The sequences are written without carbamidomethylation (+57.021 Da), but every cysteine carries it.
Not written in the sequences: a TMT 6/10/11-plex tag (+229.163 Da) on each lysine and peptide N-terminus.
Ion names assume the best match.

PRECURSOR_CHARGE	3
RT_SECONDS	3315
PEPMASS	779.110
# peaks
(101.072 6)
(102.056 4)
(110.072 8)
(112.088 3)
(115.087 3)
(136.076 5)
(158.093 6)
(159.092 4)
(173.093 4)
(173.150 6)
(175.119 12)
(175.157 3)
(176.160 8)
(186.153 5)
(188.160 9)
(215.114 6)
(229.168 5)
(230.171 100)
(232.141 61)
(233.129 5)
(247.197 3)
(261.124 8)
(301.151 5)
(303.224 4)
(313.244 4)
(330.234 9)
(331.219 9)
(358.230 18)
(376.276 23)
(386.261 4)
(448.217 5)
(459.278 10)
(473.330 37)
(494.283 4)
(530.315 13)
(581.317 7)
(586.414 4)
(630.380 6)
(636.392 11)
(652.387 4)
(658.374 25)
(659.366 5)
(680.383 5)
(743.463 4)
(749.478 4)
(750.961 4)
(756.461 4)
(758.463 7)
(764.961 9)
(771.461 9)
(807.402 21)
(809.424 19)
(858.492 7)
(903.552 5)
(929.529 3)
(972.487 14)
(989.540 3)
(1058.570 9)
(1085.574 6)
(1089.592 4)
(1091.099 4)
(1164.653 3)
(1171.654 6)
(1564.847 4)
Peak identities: [(175.12, "y1 +R"), (232.14, "y2 +G"), (448.22, "y4 +TD"), (807.40, "y7 +PYV"), (1164.65, "y8 +K"), (1564.85, "y12"), (989.54, "y16++"), (358.23, "b1 +Q"), (459.28, "b2 +T"), (530.32, "b3 +A"), (658.37, "b4 +Q"), (771.46, "b5 +I"), (858.49, "b6 +S"), (929.53, "b7 +A"), (1058.57, "b8 +E"), (1171.65, "b9 +L"), (764.96, "b10++ +K"), (158.09, "y1-NH3"), (215.11, "y2-NH3"), (330.23, "a1"), (630.38, "a4"), (743.46, "a5"), (301.15, "TAQ internal"), (101.07, "imm. Q"), (102.06, "imm. E"), (112.09, "imm. R-NH3"), (136.08, "imm. Y"), (230.17, "tag ion")]
Plausible peptides:
- QTAQISAELKPYVTDGR: 99%
Formula: C97[13C]8H173N25[15N]2O32 | Share of listed intensity explained: 58% | Cleavages seen: 13 of 16 | Protein: Oxidoreductase NAD-binding domain-containing protein 1 (Oxnad1, Q8VE38) | Residues: 247-263 | Neutral mass: 2334.308 Da | Residues the ladder does not order: P11-V13, T14-D15
Likely also present: TYSVEYLPK, 2+, precursor 779.45. Ions: y1 376.28, y2 473.33, b2 494.28, b3 581.32, y3 586.41, b4 680.38, y4 749.48, b5 809.42, b6 972.49, b7 1085.57

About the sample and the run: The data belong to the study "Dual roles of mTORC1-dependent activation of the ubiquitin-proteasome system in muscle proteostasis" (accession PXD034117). Derived from Mus musculus. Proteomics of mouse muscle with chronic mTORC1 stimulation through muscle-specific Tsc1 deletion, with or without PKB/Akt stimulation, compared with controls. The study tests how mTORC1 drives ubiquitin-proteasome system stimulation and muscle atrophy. Recorded for this sample: material: skeletal muscle. enzyme=trypsin. Measurements were performed with Q Exactive HF as the instrument.